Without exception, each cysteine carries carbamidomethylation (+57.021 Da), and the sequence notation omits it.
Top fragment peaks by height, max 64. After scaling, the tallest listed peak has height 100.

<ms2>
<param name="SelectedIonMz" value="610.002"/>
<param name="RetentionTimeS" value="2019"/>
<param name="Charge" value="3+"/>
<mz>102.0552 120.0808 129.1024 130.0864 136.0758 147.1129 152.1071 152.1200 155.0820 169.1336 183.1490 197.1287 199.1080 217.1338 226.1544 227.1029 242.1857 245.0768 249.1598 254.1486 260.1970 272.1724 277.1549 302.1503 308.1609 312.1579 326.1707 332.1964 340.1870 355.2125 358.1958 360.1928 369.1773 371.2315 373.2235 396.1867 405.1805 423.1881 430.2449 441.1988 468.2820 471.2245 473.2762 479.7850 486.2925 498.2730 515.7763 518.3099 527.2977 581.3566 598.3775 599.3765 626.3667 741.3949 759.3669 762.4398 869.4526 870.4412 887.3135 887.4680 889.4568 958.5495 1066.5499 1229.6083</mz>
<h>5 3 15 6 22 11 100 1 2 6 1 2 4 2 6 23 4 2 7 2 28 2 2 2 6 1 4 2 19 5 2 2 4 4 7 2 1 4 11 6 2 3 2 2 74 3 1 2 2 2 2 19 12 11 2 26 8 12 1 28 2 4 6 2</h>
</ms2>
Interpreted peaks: 102.0552 (imm E) | 120.0808 (imm F) | 129.1024 (y1-H2O) | 130.0864 (y1-NH3) | 136.0758 (imm Y) | 147.1129 (y1) | 155.0820 (internal GP) | 169.1336 (internal PV-CO) | 197.1287 (internal PV) | 199.1080 (internal PE-CO) | 226.1544 (b2) | 227.1029 (internal PE) | 242.1857 (y2-H2O) | 245.0768 (internal DE) | 249.1598 (internal YL-CO) | 254.1486 (internal GPV) | 260.1970 (y2) | 277.1549 (internal YL) | 302.1503 (internal PFG) | 308.1609 (internal EK(cr)-H2O) | 312.1579 (internal PVD) | 326.1707 (internal EK(cr)) | 332.1964 (internal K(cr)Y-CO) | 340.1870 (internal LPE) | 355.2125 (b3-H2O) | 360.1928 (internal K(cr)Y) | 369.1773 (internal GPVD) | 371.2315 (y3-H2O) | 373.2235 (b3) | 423.1881 (internal DEK(cr)-H2O) | 430.2449 (b4) | 441.1988 (internal DEK(cr)) | 468.2820 (y4-H2O) | 473.2762 (internal K(cr)YL) | 479.7850 (y7^2) | 486.2925 (y4) | 498.2730 (internal PFGPV) | 527.2977 (b5) | 599.3765 (y5) | 626.3667 (b6) | 741.3949 (b7) | 762.4398 (y6) | 870.4412 (b8) | 1066.5499 (b9)
First choice: KPFGPVDEK(cr)YLPELK
Assignment confidence: 99%
Mods: crotonylation on K9
Molecular formula: C88H134N18O24
Explained intensity: 70%
Cleavages seen: 12 of 14
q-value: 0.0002
Protein: N-acetylneuraminate lyase (nanA, P0A6L5)
Protein positions: 272-286

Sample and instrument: The sample was prepared from Escherichia coli. The sample: material: whole-cell protein; genotype: wild type; extract: crotonyl-lysine peptide enrichment. Proteins were digested with trypsin. Recorded with HCD fragmentation (instrument: Q Exactive).